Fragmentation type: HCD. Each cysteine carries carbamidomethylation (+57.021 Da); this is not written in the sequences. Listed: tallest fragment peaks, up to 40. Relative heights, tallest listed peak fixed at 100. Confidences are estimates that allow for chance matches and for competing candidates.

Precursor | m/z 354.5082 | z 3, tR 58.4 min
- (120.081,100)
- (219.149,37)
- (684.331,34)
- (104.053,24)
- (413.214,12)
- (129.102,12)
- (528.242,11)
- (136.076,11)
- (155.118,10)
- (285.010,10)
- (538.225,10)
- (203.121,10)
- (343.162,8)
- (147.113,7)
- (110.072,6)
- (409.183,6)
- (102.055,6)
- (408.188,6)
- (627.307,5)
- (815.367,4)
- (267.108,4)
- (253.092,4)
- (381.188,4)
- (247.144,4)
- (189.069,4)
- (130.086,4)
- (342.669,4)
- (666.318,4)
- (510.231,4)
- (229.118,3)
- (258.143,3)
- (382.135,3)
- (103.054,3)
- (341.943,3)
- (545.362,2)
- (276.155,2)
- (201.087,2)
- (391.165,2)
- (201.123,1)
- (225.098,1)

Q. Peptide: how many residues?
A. 9 amino acid residues.

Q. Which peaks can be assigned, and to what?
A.
immonium E 102.06
immonium M 104.05
immonium H 110.07
immonium F 120.08
y1-H2O 129.10
y1-NH3 130.09
y1 147.11
internal-MG 189.07
a2 219.15
internal-N[Deamidated]H-CO 225.10
b2 247.14
internal-N[Deamidated]H 253.09
y2-H2O 258.14
internal-HE 267.11
y2 276.16
y6 2+ 342.67
internal-N[Deamidated]HE 382.14
y7 2+ 408.19
internal-GVN[Deamidated]H 409.18
y3 413.21
y4-H2O 510.23
y4 528.24
y5 627.31
y6-H2O 666.32
y6 684.33
y7 815.37

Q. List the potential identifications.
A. FVMGVN[Deamidated]HEK
Chance of being right: 99%

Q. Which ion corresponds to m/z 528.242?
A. m/z 528.242, ion y4, the last 4 residues (NHEK), charge 1+.

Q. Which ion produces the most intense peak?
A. The signal at m/z 120.081 corresponds to immonium F, namely the immonium ion of phenylalanine.

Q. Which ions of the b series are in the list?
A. b2.

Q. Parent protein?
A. Glyceraldehyde-3-phosphate dehydrogenase (GAPDH, P04406), residues 131 to 139.